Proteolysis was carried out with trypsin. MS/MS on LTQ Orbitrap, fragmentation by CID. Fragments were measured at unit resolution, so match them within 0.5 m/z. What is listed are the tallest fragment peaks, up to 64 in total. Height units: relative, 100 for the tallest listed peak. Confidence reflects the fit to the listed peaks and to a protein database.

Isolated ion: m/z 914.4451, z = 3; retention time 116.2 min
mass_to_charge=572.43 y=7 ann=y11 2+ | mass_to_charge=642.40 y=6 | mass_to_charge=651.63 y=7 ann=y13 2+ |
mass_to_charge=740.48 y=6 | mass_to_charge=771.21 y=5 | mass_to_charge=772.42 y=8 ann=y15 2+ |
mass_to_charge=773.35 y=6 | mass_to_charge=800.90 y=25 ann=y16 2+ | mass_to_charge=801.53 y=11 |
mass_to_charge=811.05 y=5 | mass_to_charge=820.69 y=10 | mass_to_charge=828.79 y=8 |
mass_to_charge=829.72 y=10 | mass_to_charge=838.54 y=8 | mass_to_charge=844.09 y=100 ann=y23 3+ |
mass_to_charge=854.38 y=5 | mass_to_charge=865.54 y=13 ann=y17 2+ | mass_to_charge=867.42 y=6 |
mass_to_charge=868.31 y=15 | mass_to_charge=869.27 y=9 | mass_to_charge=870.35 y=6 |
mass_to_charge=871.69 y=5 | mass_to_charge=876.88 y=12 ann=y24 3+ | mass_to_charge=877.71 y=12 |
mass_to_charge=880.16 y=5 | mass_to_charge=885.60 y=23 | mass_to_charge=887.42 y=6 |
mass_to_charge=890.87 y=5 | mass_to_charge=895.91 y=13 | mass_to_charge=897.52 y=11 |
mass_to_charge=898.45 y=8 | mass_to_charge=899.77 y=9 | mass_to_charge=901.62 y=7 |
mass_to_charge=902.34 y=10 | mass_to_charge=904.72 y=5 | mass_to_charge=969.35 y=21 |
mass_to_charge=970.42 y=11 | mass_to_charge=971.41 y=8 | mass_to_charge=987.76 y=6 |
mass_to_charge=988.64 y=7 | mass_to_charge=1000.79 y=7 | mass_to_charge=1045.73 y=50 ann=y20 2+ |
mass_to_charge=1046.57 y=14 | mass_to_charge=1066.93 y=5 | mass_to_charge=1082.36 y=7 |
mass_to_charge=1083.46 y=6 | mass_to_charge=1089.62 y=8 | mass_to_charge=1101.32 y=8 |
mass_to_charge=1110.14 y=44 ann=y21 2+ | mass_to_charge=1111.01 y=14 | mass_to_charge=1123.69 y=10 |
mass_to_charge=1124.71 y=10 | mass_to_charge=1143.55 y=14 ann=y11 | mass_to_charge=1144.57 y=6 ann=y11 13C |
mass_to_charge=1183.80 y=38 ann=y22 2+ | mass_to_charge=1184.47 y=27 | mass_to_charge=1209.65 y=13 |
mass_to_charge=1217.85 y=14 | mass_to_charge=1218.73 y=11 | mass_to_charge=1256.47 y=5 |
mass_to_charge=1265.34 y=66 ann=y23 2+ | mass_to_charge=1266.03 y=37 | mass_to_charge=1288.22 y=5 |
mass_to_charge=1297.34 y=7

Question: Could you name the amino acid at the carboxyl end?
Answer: Lysine (K)

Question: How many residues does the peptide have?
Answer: 25 residues long.

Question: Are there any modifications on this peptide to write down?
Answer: The answer is no.

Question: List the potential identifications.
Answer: IVYFEDMNEGLESAPAAFVGLFHGK (0.99)